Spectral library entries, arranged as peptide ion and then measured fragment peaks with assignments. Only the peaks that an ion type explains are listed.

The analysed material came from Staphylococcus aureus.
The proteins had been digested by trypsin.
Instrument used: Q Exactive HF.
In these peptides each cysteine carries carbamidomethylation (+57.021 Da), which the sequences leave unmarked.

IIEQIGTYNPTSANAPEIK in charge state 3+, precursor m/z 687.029
<peaks>
<147.11, 16> [y1+],
<159.08, 6> [internal GT],
<171.11, 22> [internal IG],
<181.10, 7> [internal PT-H2O],
<199.11, 15> [internal PT],
<199.18, 80> [a2+],
<212.10, 8> [internal NP],
<214.16, 8> [internal QI-CO],
<215.14, 10> [internal IE-CO],
<227.10, 44> [internal PE],
<227.18, 42> [b2+],
<240.10, 29> [internal EQ-H2O],
<242.15, 6> [internal QI],
<243.13, 11> [internal IE],
<250.12, 7> [internal YN-CO],
<258.11, 29> [internal EQ],
<260.20, 37> [y2+],
<273.12, 7> [internal SAN],
<278.11, 26> [internal YN],
<298.14, 9> [internal APE],
<340.19, 22> [internal PEI],
<344.16, 9> [internal SANA],
<353.18, 10> [internal IEQ-H2O],
<356.22, 11> [b3+],
<371.19, 27> [internal IEQ],
<371.23, 7> [y3-H2O+],
<436.18, 7> [internal GTYN],
<484.28, 26> [b4+],
<486.29, 100> [y4+],
<514.27, 6> [y10++],
<542.26, 11> [internal PTSANA],
<557.33, 21> [y5+],
<597.36, 8> [b5+],
<671.37, 23> [y6+],
<742.41, 22> [y7+],
<829.44, 55> [y8+],
<930.49, 22> [y9+],
<1009.53, 17> [y10-H2O+],
<1027.54, 35> [y10+]
</peaks>
P(correct): 0.99

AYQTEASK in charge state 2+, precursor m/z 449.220
<peaks>
<84.05, 10> [E-H2O immonium],
<84.08, 11> [K-NH3 immonium],
<101.07, 18> [Q immonium],
<102.06, 4> [E immonium],
<129.10, 16> [y1-H2O+],
<130.09, 6> [y1-NH3+],
<136.08, 100> [Y immonium],
<147.11, 13> [y1+],
<159.08, 2> [internal AS],
<207.11, 73> [a2+],
<212.10, 4> [internal QT-H2O],
<213.09, 4> [internal TE-H2O],
<216.13, 4> [y2-H2O+],
<230.11, 4> [internal QT],
<231.10, 5> [internal TE],
<234.15, 15> [y2+],
<235.11, 7> [b2+],
<287.17, 2> [y3-H2O+],
<292.13, 3> [internal YQ],
<302.14, 3> [internal TEA],
<305.18, 16> [y3+],
<323.16, 4> [y6-H2O++],
<341.15, 3> [internal QTE-H2O],
<359.16, 2> [internal QTE],
<416.22, 4> [y4-H2O+],
<434.23, 5> [y4+],
<517.26, 2> [y5-H2O+],
<535.27, 14> [y5+],
<645.32, 6> [y6-H2O+],
<646.30, 11> [y6-NH3+],
<663.33, 8> [y6+]
</peaks>
P(correct): 0.99

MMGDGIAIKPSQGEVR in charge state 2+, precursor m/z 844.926
<peaks>
<143.12, 4> [internal GI-CO],
<158.09, 6> [y1-NH3+],
<171.11, 5> [internal GI],
<175.12, 56> [y1+],
<235.09, 11> [a2+],
<242.15, 11> [internal GIA],
<263.09, 6> [b2+],
<274.19, 49> [y2+],
<304.10, 7> [internal MGD],
<343.16, 6> [internal GDGI],
<361.12, 8> [internal MGDG],
<414.20, 5> [internal QGEV],
<435.14, 6> [b4+],
<675.34, 6> [y6+],
<755.37, 6> [y7-NH3+],
<772.39, 100> [y7+],
<883.46, 5> [y8-NH3+],
<900.49, 50> [y8+],
<1013.57, 27> [y9+],
<1084.61, 48> [y10+],
<1254.72, 8> [y12+],
<1426.76, 7> [y14+]
</peaks>
P(correct): 0.99